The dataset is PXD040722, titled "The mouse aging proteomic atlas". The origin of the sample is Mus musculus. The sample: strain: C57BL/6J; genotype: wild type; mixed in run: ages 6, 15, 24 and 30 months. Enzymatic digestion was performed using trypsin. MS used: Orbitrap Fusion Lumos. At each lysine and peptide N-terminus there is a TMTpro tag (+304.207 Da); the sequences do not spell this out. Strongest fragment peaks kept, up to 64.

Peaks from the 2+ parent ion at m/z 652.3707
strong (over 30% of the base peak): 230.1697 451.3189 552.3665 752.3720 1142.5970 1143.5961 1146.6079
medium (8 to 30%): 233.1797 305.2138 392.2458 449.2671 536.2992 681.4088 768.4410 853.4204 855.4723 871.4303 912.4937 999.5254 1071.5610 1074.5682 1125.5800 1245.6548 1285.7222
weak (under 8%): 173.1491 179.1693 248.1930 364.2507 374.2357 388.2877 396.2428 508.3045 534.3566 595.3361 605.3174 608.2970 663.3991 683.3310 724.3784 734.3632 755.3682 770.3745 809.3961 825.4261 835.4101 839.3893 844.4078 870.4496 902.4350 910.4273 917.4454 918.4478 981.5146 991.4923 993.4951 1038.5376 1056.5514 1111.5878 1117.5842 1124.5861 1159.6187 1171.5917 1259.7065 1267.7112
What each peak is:
y1: 451.3189
y2: 552.3665
y3: 681.4088
y4: 768.4410
y5: 855.4723
y6: 912.4937
b1: 392.2458
b2: 449.2671
b3: 536.2992
b5: 752.3720
b6: 853.4204
y2-18: 534.3566
y3-18: 663.3991
b4-18: 605.3174
b5-18: 734.3632
b6-18: 835.4101
a1: 364.2507
a3: 508.3045
a5: 724.3784
a6: 825.4261
whole tag: 305.2138
Potential peptides:
#1 SGSSETK (confidence 99%)
Mods: only the fixed ones | Monoisotopic mass: 1302.7276 Da | Precursor error: -0.6 ppm | Bonds covered: 6 of 6 | Neutral mass: 1302.727 Da | Residues whose order the peaks leave open: none